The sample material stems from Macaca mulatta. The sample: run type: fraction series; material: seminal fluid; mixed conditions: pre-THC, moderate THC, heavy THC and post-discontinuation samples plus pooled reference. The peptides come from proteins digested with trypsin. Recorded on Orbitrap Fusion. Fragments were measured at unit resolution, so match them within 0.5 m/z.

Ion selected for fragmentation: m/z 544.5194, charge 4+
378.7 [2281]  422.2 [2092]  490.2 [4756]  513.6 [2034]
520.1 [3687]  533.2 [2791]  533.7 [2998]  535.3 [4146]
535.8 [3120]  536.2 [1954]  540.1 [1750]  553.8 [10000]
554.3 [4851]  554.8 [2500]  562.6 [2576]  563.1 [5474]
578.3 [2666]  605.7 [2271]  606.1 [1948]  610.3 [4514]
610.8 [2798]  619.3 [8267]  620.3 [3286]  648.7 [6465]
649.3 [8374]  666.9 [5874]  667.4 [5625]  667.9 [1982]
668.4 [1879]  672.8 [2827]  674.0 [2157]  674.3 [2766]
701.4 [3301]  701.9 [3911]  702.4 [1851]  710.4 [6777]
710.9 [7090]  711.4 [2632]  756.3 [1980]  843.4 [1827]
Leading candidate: (+304.21)-SADREQDLLSHEQ(+0.98)EGR
Assignment confidence: high, 90%
Modifications: a TMTpro tag on the N-terminus and deamidation on Q13; Elemental formula: C82[13C]7H144N26[15N]2O35; Monoisotopic mass: 2174.0524 Da; Error: -1.8 ppm; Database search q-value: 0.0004; Observed mass: 2174.048 Da
Annotation:
490.2	y4
619.3	y5
756.3	y6
378.7	y6^2
843.4	y7
422.2	y7^2
535.3	y9^2
578.3	b3
553.8	b7^2
610.3	b8^2
666.9	b9^2
710.4	b10^2
540.1	prec-18^4
620.3	y5+i